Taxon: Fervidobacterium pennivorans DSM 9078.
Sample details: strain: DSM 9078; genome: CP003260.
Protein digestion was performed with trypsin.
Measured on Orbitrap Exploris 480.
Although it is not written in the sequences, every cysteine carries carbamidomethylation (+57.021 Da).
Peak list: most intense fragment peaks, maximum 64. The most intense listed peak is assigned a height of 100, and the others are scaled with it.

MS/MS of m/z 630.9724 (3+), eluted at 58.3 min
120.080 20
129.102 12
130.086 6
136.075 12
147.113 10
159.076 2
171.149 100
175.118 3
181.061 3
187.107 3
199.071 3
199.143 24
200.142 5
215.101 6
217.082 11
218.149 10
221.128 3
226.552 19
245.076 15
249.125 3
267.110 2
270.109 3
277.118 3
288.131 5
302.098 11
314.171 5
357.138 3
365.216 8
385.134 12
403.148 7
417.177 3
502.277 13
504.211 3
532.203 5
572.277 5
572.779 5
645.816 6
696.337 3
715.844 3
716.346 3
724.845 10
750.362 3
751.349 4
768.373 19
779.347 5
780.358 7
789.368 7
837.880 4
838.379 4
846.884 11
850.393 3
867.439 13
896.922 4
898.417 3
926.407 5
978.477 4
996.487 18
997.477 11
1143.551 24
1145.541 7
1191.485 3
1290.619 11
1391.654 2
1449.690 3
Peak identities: [(120.080, "imm. F"), (129.102, "y1-H2O"), (130.086, "y1-NH3"), (147.113, "y1"), (159.076, "int(GT)"), (171.149, "a2"), (187.107, "int(VD-CO)"), (199.143, "b2"), (215.101, "int(VD)"), (217.082, "int(DE-CO)"), (218.149, "y2"), (245.076, "int(DE)"), (267.110, "int(HE)"), (277.118, "int(FE)"), (302.098, "int(DEG)"), (314.171, "b3"), (365.216, "y3"), (502.277, "y4"), (572.277, "y9++"), (572.779, "y9++ isotope"), (645.816, "y10++"), (696.337, "y11++"), (715.844, "y12-H2O++"), (716.346, "y12-NH3++"), (724.845, "y12++"), (750.362, "y6-H2O"), (751.349, "y6-NH3"), (768.373, "y6"), (780.358, "y13-H2O++"), (789.368, "y13++"), (837.880, "y14-H2O++"), (838.379, "y14-NH3++"), (846.884, "y14++"), (867.439, "y7"), (978.477, "y8-H2O"), (996.487, "y8"), (1143.551, "y9"), (1290.619, "y10"), (1391.654, "y11")]
Likeliest peptide: VVDEGTFFEVHEHFAK (99%)
Modified residues: none
Precursor error: +0.3 ppm
Matched intensity: 76%
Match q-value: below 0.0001
Protein: Acetyl-CoA carboxylase, carboxyltransferase component (Subunits alpha and beta) (Ferpe_1626, H9UDU2)
Observed mass: 1889.895 Da